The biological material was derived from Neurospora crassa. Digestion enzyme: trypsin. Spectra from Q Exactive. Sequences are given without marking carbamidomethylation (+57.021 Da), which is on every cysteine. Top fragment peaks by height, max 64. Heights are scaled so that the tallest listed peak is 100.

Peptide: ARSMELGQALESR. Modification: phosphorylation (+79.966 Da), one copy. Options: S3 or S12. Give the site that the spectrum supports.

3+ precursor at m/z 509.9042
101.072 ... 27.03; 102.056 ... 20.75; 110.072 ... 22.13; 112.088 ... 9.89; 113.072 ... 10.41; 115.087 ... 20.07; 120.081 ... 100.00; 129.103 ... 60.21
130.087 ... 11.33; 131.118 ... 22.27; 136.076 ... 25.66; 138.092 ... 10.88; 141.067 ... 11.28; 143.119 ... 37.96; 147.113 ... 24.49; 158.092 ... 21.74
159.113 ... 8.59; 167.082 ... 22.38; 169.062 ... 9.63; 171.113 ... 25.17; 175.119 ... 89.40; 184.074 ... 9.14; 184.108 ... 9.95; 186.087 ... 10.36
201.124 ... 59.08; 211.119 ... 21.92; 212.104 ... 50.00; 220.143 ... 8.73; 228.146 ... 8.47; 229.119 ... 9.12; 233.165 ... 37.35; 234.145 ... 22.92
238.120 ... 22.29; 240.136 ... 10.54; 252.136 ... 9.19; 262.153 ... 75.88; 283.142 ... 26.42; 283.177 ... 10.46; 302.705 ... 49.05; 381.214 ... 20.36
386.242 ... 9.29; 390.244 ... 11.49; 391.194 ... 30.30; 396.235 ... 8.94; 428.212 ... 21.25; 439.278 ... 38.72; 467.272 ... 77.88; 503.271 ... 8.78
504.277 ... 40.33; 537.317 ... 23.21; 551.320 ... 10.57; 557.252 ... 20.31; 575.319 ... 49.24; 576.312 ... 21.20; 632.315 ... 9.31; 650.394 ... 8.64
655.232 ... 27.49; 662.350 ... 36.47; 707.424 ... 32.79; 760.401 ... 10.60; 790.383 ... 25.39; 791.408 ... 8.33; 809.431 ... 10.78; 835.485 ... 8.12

On the basis of y2 at 262.153, y4 at 504.277 and y5 at 575.319, the site that fits is S3, not S12. The modified residue is S3: ARS[Phospho]MELGQALESR.

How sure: secure
Explained peaks: Q immonium = 101.072, E immonium = 102.056, R-NH3 immonium = 112.088, y1-NH3 = 158.092, y1 = 175.119, b2-NH3 = 211.119, b2 = 228.146, y2 = 262.153, y3 = 391.194, b4-H3PO4 = 428.212, y4 = 504.277, b5-H3PO4 = 557.252, y5 = 575.319, b5 = 655.232, y7 = 760.401